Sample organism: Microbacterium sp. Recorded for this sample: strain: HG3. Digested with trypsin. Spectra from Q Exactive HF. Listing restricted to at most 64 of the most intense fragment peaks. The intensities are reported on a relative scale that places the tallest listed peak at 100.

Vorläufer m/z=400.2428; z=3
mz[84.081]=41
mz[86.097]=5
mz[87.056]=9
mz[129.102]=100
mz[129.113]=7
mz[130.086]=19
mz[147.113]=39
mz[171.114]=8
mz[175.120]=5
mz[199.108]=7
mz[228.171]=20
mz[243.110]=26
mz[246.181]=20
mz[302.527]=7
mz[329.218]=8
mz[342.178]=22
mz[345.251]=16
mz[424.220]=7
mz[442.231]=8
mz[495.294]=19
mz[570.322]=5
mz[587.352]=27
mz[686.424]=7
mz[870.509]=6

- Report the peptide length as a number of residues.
  11 amino acid residues.

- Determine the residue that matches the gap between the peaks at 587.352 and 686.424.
  The step is 99.072; valine (V) has residue mass 99.068 and matches it.

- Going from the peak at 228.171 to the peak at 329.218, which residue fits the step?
  The observed gap, 101.047, agrees with the residue mass of threonine (T), 101.048.

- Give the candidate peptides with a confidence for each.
  - VKTPSVNQVVK (prob. 0.99)

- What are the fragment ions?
  y1-H2O = 129.102; imm(K-NH3) = 84.081; y1 = 147.113; y5 = 587.352; int(NQ) = 243.110; int(VNQ) = 342.178; y2 = 246.181; b2 = 228.171; b5-H2O = 495.294; y1-NH3 = 130.086; y3 = 345.251; imm(N) = 87.056; b3 = 329.218; int(TP-CO) = 171.114; y6 = 686.424; int(TP) = 199.108; y8 = 870.509; y5-NH3 = 570.322

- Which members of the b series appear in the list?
  b2 and b3.